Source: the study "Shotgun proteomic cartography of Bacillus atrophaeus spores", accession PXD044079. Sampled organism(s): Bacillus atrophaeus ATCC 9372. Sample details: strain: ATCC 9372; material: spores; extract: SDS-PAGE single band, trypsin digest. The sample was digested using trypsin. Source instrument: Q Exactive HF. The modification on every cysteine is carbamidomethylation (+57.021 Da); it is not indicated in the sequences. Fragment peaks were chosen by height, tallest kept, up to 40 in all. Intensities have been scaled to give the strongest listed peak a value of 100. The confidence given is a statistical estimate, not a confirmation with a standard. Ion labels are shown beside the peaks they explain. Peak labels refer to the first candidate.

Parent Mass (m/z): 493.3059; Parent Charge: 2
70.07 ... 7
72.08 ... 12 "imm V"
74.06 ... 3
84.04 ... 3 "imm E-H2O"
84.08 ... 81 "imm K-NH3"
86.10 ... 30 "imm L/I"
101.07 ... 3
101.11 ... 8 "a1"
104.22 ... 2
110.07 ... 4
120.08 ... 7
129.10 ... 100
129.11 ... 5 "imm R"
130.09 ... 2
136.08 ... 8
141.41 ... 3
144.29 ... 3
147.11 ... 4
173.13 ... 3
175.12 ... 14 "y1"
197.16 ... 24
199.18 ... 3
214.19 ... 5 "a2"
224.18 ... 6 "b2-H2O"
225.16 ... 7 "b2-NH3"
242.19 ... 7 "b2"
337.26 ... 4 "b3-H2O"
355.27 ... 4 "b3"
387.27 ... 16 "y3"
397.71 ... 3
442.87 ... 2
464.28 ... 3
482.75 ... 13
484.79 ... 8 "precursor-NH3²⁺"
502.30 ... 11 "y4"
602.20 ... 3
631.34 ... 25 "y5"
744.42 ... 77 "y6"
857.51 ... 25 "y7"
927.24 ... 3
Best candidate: KIIEDLVR
P(correct): 99%
PTMs: none; Error: +0.5 ppm; Intensity explained: 63%; Cleavages seen: 6 of 7; Observed mass: 984.597 Da; Order taken from the database: L6-V7